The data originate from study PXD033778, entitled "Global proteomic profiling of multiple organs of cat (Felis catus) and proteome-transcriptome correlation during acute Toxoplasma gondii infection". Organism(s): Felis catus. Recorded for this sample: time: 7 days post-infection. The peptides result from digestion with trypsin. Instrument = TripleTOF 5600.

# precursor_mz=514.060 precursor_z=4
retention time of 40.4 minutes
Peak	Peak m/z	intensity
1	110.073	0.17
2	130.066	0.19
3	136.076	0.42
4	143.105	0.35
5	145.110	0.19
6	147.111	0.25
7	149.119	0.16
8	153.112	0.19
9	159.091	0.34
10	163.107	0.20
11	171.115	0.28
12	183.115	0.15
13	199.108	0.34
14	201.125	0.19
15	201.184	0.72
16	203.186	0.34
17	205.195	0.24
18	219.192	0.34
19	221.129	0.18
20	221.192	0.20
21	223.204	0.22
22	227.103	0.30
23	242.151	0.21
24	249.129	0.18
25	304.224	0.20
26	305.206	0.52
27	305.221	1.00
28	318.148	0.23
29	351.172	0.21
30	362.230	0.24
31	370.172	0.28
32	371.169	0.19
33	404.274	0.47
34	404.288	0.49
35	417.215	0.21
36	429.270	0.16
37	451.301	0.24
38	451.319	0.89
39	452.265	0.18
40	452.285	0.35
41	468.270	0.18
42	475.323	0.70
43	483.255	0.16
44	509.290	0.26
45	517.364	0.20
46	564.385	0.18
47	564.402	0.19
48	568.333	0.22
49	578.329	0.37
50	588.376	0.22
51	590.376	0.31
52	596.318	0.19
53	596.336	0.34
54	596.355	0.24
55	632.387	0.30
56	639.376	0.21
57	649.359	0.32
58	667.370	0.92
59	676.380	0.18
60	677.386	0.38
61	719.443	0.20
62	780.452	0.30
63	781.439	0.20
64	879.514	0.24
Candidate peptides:
- (+304.21)-FGSALVPTGNLQLK(+304.21) (0.99)
Modified residues: an iTRAQ 8-plex tag on the N-terminus and an iTRAQ 8-plex tag on K14
Bond coverage: 7 of 13
Protein's organism: Felis catus
Precursor neutral mass: 2052.211 Da
Residues whose order the peaks leave open: G2-S3, P7-Q12
Ions assigned: 451.319 [y1] | 564.402 [y2] | 452.285 [b1] | 596.336 [b3] | 667.370 [b4] | 780.452 [b5] | 879.514 [b6] | 578.329 [b3-H2O] | 649.359 [b4-H2O] | 568.333 [a3] | 639.376 [a4] | 370.172 [internal PTGN] | 483.255 [internal PTGNL]